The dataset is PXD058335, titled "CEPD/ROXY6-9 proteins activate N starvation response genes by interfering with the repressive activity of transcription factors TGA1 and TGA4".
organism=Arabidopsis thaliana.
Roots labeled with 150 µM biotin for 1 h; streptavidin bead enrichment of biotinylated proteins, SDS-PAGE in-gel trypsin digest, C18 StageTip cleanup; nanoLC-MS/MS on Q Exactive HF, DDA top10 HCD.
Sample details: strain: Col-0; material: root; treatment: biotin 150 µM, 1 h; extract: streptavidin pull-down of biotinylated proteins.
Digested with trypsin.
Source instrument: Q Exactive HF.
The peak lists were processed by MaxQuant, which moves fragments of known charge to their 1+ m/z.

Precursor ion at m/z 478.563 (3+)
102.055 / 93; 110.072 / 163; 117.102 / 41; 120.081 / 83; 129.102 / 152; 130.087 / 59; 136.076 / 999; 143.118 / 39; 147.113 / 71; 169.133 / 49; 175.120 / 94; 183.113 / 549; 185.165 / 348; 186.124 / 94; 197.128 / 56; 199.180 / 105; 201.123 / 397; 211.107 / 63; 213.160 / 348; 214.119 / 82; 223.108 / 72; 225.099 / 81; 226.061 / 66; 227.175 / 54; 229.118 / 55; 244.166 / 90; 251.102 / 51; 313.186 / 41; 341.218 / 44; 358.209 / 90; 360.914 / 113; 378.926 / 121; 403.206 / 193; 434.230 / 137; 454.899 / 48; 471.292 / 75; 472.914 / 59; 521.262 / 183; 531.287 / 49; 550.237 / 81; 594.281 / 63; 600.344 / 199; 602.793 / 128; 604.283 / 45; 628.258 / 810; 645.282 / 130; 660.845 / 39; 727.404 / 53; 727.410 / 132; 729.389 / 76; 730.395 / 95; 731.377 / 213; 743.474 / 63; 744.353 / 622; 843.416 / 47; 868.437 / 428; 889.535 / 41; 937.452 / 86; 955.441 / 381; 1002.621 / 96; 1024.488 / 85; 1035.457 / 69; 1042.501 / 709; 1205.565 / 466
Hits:
* EVYSSHMQ(deam)LGGPK 95%
Chemical formula: C62H96N16O21S; Calculated monoisotopic mass: 1432.6657 Da; Share of listed intensity explained: 43%; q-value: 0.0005; Residues the ladder does not order: E1-V2, M7-Q8
Assigned peaks:
102.055 → a1+
110.072 → imm. H
129.102 → y1-H2O+
130.087 → y1-NH3+
136.076 → imm. Y
147.113 → y1+
201.123 → a2+
211.107 → b2-H2O+
223.108 → int. YS-CO
225.099 → int. SH
229.118 → b2+
244.166 → y2+
251.102 → int. YS
358.209 → y4+
471.292 → y5+
594.281 → y11-H2O++
731.377 → y7+
868.437 → y8+
937.452 → y9-H2O+
1024.488 → y10-H2O+
1042.501 → y10+
1205.565 → y11+